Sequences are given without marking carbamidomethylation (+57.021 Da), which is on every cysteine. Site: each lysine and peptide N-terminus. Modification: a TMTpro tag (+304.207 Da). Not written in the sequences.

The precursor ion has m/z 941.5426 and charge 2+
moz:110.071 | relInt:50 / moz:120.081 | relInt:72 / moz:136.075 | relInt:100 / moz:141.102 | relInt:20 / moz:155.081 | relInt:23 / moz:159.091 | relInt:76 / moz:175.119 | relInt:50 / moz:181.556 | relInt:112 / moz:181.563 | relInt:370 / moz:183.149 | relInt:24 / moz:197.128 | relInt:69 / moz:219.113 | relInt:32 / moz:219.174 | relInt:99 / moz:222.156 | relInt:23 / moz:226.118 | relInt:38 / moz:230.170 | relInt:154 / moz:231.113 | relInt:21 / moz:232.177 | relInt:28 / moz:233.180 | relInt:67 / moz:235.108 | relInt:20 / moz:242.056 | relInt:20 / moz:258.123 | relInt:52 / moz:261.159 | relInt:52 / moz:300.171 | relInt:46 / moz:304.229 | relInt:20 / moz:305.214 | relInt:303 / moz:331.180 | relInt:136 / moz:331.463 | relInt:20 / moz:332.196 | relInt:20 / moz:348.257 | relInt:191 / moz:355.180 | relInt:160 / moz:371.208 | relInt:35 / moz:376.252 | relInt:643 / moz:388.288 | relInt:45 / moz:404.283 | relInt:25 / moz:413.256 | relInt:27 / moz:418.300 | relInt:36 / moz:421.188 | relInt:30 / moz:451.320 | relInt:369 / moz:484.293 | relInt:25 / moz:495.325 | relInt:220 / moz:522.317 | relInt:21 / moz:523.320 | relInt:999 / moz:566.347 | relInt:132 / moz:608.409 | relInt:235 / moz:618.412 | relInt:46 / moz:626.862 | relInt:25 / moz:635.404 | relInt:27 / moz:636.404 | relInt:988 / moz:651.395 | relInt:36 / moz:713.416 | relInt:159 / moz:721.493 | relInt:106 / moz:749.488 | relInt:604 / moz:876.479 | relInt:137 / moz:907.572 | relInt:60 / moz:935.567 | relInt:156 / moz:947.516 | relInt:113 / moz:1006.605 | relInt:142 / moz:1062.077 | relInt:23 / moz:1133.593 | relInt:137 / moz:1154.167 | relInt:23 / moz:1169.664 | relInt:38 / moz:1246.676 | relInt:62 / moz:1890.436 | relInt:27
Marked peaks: immonium F at 120.081; immonium Y at 136.075; immonium W at 159.091; int(AY) at 235.108; int(WA) at 258.123; int(FL) at 261.159; int(IW) at 300.171; whole tag at 305.214; a(1) at 348.257; int(IWA) at 371.208; b(1) at 376.252; int(LIW) at 413.256; int(WAY) at 421.188; y(1) at 451.320; int(LIWA) at 484.293; a(2) at 495.325; b(2) at 523.320; y(2) at 566.347; a(3) at 608.409; b(3) at 636.404; y(3) at 713.416; a(4) at 721.493; b(4) at 749.488; y(4) at 876.479; a(5) at 907.572; b(5) at 935.567; y(5) at 947.516; b(6) at 1006.605; y(6) at 1133.593; b(7) at 1169.664; y(7) at 1246.676
Peptide call: AFLIWAYFDK
How sure: 0.99
Other contenders: none in contention
Mods: only the fixed ones
Error: +1.1 ppm
Intensity explained: 77%
Backbone bonds with an ion: 9 of 9
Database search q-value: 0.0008
Source protein: m-AAA protease-interacting protein 1, mitochondrial (MAIP1, Q8WWC4)
Residues: 128-137
Residues the ladder does not order: none

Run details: Sample source (organism): Homo sapiens. HEK293T lysate (10–20 µg) treated with compounds (50 µM, 1 h), DBIA probe labelling, SP3 one-pot digestion (Lys-C/trypsin), TMT 18-plex labelling, streptavidin enrichment of probe-labelled cysteine peptides, fractionation, Orbitrap Eclipse LC-MS/MS. Sample details: strain: HEK293T; material: cell lysate; extract: DBIA-labelled cysteine peptides, streptavidin enrichment. The peptides come from proteins digested with trypsin. Instrument and fragmentation method: Orbitrap Eclipse, HCD.